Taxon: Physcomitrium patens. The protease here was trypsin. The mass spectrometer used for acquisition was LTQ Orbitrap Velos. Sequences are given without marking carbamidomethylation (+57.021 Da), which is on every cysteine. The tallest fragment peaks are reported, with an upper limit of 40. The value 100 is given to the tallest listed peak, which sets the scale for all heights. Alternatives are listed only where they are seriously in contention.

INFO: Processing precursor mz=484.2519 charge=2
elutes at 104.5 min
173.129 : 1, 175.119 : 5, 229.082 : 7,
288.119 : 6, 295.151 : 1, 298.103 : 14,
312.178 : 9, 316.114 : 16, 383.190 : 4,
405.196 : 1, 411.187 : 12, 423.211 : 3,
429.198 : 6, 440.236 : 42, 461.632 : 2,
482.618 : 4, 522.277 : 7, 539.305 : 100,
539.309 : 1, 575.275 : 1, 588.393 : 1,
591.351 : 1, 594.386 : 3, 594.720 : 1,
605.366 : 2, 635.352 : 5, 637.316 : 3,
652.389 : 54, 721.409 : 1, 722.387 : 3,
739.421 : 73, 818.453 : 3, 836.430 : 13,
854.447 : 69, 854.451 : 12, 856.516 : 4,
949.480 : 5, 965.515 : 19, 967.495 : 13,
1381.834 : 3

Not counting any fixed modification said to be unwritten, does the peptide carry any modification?
Yes. What should be reported: acetylation on the N-terminus.

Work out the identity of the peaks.
175.119 (y_1) | 229.082 (b_2) | 288.119 (a_3) | 295.151 (y_2-NH3) | 298.103 (b_3-H2O) | 312.178 (y_2) | 316.114 (b_3) | 411.187 (b_4-H2O) | 423.211 (y_3-NH3) | 429.198 (b_4) | 440.236 (y_3) | 522.277 (y_4-NH3) | 539.305 (y_4) | 652.389 (y_5) | 721.409 (y_6-H2O) | 722.387 (y_6-NH3) | 739.421 (y_6) | 836.430 (y_7-H2O) | 854.447 (y_7) | 967.495 (p)

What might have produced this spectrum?
[+42.0106]-ADSLVQHR (prob. 99%)

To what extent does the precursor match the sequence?
With a calculated m/z of 484.2514, the error comes to +1.0 ppm.